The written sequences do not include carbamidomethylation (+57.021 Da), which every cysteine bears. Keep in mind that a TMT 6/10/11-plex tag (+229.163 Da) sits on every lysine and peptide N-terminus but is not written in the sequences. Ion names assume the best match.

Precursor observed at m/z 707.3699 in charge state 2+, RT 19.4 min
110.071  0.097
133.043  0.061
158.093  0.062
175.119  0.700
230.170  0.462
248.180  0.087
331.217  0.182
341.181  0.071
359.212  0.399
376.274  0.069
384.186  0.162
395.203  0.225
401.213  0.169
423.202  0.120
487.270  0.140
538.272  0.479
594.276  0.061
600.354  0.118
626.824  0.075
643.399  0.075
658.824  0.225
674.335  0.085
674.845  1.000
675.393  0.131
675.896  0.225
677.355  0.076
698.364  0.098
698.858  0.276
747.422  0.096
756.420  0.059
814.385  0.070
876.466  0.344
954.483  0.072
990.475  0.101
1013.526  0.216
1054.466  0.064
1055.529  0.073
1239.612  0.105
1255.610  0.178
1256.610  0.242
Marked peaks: y1 (175.119) | y4 (538.272) | tag ion (230.170) | b1 (359.212) | b5 (876.466) | parent-17^2 (698.858) | b6 (1013.526) | a1 (331.217) | y3 (401.213) | y3-17 (384.186) | b2 (487.270) | b3 (600.354) | b8 (1239.612) | parent-18^2 (698.364) | imm H (110.071) | b4 (747.422) | y8 (1055.529) | y6 (814.385) | y1-17 (158.093)
Plausible peptides:
1) EQIFEHPER (99%)
Modified residues: only the fixed ones | Molecular formula: C60[13C]4H97N16[15N]O19 | Theoretical neutral mass: 1412.7251 Da | Share of listed intensity explained: 56% | Backbone bonds with an ion: 7 of 8 | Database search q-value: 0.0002 | Observed mass: 1412.725 Da

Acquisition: The specimen is from Oceanidesulfovibrio marinus. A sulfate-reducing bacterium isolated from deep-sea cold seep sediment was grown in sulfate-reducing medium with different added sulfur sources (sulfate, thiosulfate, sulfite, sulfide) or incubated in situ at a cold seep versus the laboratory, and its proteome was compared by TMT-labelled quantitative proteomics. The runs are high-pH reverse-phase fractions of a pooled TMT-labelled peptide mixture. Sample conditions: run type: fraction series; strain: CS1; material: cells. Enzymatic digestion was performed using trypsin. Measured on Q Exactive Plus (HCD).